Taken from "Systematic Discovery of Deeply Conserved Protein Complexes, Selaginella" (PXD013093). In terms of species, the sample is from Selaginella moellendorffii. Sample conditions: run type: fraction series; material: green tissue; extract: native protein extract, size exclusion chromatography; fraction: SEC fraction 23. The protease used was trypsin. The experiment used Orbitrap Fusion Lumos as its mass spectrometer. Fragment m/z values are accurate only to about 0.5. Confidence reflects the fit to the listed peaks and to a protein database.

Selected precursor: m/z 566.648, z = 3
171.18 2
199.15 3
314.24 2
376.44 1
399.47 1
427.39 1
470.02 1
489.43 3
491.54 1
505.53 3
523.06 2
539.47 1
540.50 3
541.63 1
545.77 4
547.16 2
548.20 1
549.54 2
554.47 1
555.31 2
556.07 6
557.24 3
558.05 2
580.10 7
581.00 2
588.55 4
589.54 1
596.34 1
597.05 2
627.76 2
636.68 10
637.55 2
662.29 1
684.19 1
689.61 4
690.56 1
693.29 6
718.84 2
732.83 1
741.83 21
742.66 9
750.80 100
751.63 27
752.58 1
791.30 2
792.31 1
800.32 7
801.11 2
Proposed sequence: VVDLLNHM[Oxidation]ATVLAASK
Assignment confidence: 99%
Modifications: oxidation on M8 | Elemental formula: C74H128N20O23S | Theoretical neutral mass: 1696.9182 Da | Intensity explained: 67% | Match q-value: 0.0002 | Observed mass: 1696.922 Da
Annotated peaks:
171.18 2 unknown
199.15 3 b2+
314.24 2 unknown
376.44 1 unknown
399.47 1 unknown
427.39 1 unknown
470.02 1 unknown
489.43 3 y5+
491.54 1 unknown
505.53 3 b9++
523.06 2 unknown
539.47 1 unknown
540.50 3 b5+
541.63 1 b5+ M+1
545.77 4 unknown
547.16 2 unknown
548.20 1 unknown
549.54 2 unknown
554.47 1 unknown
555.31 2 unknown
556.07 6 b10++
557.24 3 unknown
558.05 2 unknown
580.10 7 y11++
581.00 2 unknown
588.55 4 y6+
589.54 1 y6+ M+1
596.34 1 unknown
597.05 2 unknown
627.76 2 unknown
636.68 10 y12++
637.55 2 unknown
662.29 1 unknown
684.19 1 unknown
689.61 4 y7+
690.56 1 y7+ M+1
693.29 6 y13++
718.84 2 unknown
732.83 1 unknown
741.83 21 y14-H2O++ or y14-NH3++
742.66 9 unknown
750.80 100 y14++
751.63 27 unknown
752.58 1 unknown
791.30 2 unknown
792.31 1 unknown
800.32 7 y15++
801.11 2 unknown